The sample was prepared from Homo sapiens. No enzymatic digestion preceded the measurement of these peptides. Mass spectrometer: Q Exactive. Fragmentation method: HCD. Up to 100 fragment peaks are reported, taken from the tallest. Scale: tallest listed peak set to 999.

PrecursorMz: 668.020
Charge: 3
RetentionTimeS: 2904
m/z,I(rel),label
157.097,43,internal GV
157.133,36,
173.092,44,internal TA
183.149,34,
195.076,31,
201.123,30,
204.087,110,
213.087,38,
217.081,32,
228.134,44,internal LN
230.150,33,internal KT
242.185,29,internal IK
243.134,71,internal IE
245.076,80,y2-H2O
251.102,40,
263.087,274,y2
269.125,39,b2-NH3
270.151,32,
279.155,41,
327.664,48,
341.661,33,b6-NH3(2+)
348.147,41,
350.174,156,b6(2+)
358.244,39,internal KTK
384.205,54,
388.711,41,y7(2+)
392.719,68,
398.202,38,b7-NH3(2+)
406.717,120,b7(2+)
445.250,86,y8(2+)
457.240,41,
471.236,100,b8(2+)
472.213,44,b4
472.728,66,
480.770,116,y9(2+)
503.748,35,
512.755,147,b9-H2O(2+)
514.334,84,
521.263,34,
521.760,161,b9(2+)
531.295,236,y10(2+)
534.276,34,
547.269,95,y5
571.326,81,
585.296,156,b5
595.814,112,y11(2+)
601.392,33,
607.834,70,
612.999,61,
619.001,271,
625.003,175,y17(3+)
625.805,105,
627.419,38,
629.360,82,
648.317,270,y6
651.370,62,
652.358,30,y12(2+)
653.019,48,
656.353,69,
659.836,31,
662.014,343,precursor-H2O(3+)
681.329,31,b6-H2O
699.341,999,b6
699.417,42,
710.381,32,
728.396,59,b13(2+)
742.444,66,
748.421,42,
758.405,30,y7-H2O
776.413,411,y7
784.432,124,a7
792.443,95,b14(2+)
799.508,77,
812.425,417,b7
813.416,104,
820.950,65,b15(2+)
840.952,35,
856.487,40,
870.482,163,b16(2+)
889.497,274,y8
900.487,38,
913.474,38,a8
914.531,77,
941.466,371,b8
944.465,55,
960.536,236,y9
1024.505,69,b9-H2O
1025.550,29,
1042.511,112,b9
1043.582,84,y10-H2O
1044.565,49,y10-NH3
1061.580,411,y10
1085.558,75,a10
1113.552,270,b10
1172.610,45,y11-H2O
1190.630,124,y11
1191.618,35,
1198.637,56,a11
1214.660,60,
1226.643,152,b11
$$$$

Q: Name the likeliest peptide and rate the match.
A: ERDALNIETAIKTKGVDE (prob. 98%)